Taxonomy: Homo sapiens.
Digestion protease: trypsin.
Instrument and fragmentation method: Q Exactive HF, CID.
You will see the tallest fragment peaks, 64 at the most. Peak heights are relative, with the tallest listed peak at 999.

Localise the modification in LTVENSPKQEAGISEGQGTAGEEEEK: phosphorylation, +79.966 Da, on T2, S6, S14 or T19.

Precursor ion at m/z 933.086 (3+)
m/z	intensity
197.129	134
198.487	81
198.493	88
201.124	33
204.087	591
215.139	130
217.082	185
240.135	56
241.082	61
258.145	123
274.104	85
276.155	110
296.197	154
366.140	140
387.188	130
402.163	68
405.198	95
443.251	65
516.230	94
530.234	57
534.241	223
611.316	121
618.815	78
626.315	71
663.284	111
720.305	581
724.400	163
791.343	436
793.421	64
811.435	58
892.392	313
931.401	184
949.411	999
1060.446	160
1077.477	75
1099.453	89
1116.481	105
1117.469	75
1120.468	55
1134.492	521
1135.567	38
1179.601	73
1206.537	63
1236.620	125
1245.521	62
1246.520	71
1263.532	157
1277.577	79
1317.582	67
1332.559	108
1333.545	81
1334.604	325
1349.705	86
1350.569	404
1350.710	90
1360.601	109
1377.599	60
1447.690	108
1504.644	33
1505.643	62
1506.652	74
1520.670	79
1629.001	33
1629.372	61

The position is S6, as in LTVENS(ph)PKQEAGISEGQGTAGEEEEK. A modification at S6 accounts for b2 at 215.139 and b4 at 443.251, whereas one at T2 does not. Fits S6, not S14: b12 at 1334.604, y13 at 1350.569 and b13 at 1447.690. S6 fits y9 at 949.411, y11 at 1134.492 and y13 at 1350.569; the alternative, T19, fails to.

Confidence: firm
Fragment annotation: 276.16 y2; 405.20 y3; 534.24 y4; 663.28 y5; 720.31 y6; 791.34 y7; 892.39 y8; 949.41 y9; 1134.49 y11; 1263.53 y12; 1350.57 y13; 1520.67 y15; 215.14 b2; 443.25 b4; 1206.54 b10; 1277.58 b11; 1334.60 b12; 1447.69 b13; 258.15 y2-H2O; 387.19 y3-H2O; 516.23 y4-H2O; 931.40 y9-H2O; 1060.45 y10-NH3; 530.23 y10-H2O 2+; 1116.48 y11-H2O; 1117.47 y11-NH3; 1245.52 y12-H2O; 1332.56 y13-H2O; 1333.55 y13-NH3; 197.13 b2-H2O; 296.20 b3-H2O; 626.32 b6-H3PO4; 1179.60 b11-H3PO4; 1236.62 b12-H3PO4; 1317.58 b12-NH3; 618.82 b12-H3PO4 2+; 1349.71 b13-H3PO4; 201.12 internal TV; 217.08 internal SE; 274.10 internal SEG; 402.16 internal SEGQ; 611.32 internal PKQEAG; 1246.52 y12-H2O 13C; 1350.71 b13-H3PO4 13C